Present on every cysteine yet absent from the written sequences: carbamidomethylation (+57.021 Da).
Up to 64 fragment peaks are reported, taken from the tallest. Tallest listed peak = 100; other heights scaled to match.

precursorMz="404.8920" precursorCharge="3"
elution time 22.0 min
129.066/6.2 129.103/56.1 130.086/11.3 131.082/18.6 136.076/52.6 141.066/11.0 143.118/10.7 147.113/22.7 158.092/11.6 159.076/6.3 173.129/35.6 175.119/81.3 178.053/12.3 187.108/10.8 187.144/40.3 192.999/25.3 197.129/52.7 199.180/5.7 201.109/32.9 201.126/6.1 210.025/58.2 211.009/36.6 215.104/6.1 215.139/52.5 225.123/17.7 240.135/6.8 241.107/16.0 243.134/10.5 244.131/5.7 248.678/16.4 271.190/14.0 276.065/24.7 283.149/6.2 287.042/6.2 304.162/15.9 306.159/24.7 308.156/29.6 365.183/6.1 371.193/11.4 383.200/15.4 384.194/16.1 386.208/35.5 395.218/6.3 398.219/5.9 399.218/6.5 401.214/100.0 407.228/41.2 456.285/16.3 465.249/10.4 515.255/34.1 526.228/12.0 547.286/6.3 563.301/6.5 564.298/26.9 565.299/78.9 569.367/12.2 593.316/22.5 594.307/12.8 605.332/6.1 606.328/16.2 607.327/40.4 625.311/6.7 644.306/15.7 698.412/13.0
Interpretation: IKDVLENPER
Assignment confidence: 0.99
Calculated monoisotopic mass: 1211.6510 Da; Cleavages seen: 6 of 9; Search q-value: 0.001; From protein: Dihydrolipoyllysine-residue succinyltransferase component of 2-oxoglutarate dehydrogenase complex, mitochondrial (odhB, Q869Y7); Species: Dictyostelium discoideum; Residues the ladder does not order: I1-V4
Fragment matches: y1 (175.119), y2 (304.162), y3 (401.214), y3²⁺ (201.109), y4 (515.255), y5 (644.306), b4 (456.285), b5 (569.367), b6 (698.412), y1-NH3 (158.092), y3-H2O (383.200), y3-NH3 (384.194), b7-NH3²⁺ (398.219), p-NH3³⁺ (399.218)

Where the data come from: The specimen is from Dictyostelium discoideum. The sample: strain: AX3; genotype: wild type; treatment: immunoprecipitation with anti-O-Ser-fucose antibody; extract: anti-FOS immunoprecipitate. Peptides were produced with trypsin as the protease. Fragmentation was carried out by HCD, with Q Exactive Plus as the instrument.